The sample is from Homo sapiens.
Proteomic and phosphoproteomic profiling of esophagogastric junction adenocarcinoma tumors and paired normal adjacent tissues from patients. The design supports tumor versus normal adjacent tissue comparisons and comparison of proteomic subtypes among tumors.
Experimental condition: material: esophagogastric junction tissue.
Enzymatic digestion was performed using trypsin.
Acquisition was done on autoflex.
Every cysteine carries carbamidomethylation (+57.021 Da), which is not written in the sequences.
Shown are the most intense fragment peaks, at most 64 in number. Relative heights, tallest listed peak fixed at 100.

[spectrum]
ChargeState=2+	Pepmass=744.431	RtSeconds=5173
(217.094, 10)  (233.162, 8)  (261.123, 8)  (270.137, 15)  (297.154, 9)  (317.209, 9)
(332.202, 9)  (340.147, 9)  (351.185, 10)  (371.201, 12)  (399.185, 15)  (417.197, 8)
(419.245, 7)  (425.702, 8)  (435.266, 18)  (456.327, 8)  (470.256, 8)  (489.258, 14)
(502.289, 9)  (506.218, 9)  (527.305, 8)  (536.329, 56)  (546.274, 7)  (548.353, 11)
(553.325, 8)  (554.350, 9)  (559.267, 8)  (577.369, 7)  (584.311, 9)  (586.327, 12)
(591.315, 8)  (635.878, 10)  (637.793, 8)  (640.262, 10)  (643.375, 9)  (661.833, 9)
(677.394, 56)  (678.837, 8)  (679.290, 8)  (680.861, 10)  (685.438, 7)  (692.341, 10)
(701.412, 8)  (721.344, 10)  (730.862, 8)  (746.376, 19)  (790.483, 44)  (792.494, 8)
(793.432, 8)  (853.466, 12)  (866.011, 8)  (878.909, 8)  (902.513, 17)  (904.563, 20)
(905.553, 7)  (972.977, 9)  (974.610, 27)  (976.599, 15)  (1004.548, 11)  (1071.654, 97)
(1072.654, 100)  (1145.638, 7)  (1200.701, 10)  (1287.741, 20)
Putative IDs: {"SISEPALLEIFLR": 0.99}
Elemental formula: C69H114N16O20
Bond coverage: 8 of 12
Protein: FHF complex subunit HOOK-interacting protein 1A (FHIP1A, Q05DH4)
Location: 345-357
Precursor neutral mass: 1486.847 Da
Residues whose order the peaks leave open: S1-I2, A6-L7, F11-R13
Interpreted peaks: y3 (435.266); y4 (548.353); y5 (677.394); y6 (790.483); y8 (974.610); y9 (1071.654); y9^2 (536.329); y10 (1200.701); y11 (1287.741); b4 (417.197); b4-H2O (399.185); b8-H2O (793.432); y9 13C (1072.654)